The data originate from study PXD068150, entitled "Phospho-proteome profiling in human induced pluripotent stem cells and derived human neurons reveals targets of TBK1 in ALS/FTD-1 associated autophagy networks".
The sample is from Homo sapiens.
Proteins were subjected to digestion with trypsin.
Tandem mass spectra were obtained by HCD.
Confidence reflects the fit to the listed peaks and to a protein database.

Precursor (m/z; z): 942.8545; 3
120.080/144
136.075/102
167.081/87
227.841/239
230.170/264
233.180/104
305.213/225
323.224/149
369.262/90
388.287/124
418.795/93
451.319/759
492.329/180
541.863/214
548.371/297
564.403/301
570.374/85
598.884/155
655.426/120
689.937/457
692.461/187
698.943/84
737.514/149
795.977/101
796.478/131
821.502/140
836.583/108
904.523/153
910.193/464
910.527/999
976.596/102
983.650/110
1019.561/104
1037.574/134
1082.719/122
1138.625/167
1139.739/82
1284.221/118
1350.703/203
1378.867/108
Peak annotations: precursor-H3PO4³⁺ iso1 (910.527); y1 (451.319); precursor-H3PO4³⁺ (910.193); b8-H3PO4²⁺ (689.937); y2 (564.403); intact tag (305.213); b4²⁺ (541.863); y9 (1350.703); y3 (692.461); b3²⁺ (492.329); y7 (1138.625); b6²⁺ (598.884); b1 (737.514); immonium F (120.080); y4 (821.502); y6 (1037.574); b10-H3PO4²⁺ iso1 (796.478); b4 (1082.719); b7²⁺ (655.426); b3 (983.650); b2 (836.583); b8-H3PO4 (1378.867); y6-H2O (1019.561); b10-H3PO4²⁺ (795.977); b2²⁺ (418.795); b1²⁺ (369.262); b5²⁺ (570.374); b5 (1139.739)
Plausible peptides:
1. [+304.2071]-K[+304.2071]VFVGGLS[+79.9663]PDTSEEQIK[+304.2071] 99%
Mods: a TMTpro tag on the N-terminus, a TMTpro tag on K1, phosphorylation on S8 and a TMTpro tag on K17
Calculated mass: 2825.5398 Da
Share of listed intensity explained: 77%
Backbone bonds with an ion: 14 of 16
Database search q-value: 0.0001
Protein's organism: Homo sapiens
Measured neutral mass: 2825.542 Da